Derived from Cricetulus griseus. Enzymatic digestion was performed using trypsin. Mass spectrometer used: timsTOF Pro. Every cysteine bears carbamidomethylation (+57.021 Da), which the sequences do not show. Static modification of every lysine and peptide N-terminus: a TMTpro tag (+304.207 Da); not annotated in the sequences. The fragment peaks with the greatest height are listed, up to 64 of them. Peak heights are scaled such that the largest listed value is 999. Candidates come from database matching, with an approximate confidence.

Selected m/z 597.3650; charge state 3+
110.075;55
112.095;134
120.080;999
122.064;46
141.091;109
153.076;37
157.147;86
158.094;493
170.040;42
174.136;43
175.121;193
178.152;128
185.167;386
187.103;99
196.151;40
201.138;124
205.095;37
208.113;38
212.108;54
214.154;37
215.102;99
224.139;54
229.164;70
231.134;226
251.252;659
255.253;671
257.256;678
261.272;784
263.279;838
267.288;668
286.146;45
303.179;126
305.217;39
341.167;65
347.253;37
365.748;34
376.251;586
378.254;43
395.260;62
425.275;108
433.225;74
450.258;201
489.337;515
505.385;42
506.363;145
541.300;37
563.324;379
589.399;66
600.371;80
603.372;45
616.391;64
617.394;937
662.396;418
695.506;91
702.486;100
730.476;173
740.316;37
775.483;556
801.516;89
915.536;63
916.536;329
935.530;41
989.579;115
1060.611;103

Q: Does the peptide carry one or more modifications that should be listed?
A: No, none.

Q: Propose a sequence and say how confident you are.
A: ALQLADVIVLFGAR, 99%

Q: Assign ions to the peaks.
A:
- Imm-F, 120.08
- y1-NH3, 158.09
- y1, 175.12
- internal FG, 205.10
- internal DV, 215.10
- y3-NH3, 286.15
- y3, 303.18
- whole tag, 305.22
- b1, 376.25
- y4-NH3, 433.23
- b2, 489.34
- y5, 563.32
- a3, 589.40
- b3-NH3, 600.37
- b3, 617.39
- y6, 662.40
- a4, 702.49
- b4, 730.48
- y7, 775.48
- b5, 801.52
- b6, 916.54
- y9, 989.58
- y10, 1060.61

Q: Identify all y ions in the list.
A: y1, y3, y5, y6, y7, y9 and y10.